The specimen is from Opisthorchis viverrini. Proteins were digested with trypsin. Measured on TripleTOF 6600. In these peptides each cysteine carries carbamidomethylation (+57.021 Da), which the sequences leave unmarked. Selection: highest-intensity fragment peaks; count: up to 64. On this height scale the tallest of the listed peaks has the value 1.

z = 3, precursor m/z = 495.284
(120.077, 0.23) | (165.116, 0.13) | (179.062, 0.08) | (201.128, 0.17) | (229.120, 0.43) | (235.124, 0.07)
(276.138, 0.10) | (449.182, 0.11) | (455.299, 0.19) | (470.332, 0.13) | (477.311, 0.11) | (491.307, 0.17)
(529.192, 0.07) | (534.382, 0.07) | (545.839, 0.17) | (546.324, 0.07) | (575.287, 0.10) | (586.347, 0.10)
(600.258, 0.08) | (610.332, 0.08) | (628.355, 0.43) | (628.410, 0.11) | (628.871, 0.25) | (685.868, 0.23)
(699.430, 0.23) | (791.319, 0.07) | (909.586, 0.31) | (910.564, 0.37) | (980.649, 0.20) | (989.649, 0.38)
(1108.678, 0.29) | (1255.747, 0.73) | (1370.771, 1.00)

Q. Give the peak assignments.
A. 201.128 is a2 | 229.120 is b2 | 276.138 is int. FQ | 455.299 is y7^2+ | 546.324 is y9-NH3^2+ | 575.287 is b5 | 586.347 is y4 | 699.430 is y5 | 909.586 is y7 | 1108.678 is y9 | 1255.747 is y10 | 1370.771 is y11

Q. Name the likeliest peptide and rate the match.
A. IDFQAPIIRPWK (0.99)

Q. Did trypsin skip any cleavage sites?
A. Count: 0.

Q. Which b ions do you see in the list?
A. b2 and b5.

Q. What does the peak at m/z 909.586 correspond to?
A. The signal at m/z 909.586 is annotated y7: the last 7 residues (PIIRPWK), charge 1+.

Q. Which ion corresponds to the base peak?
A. m/z 1370.771, ion y11, the last 11 residues (DFQAPIIRPWK), charge 1+.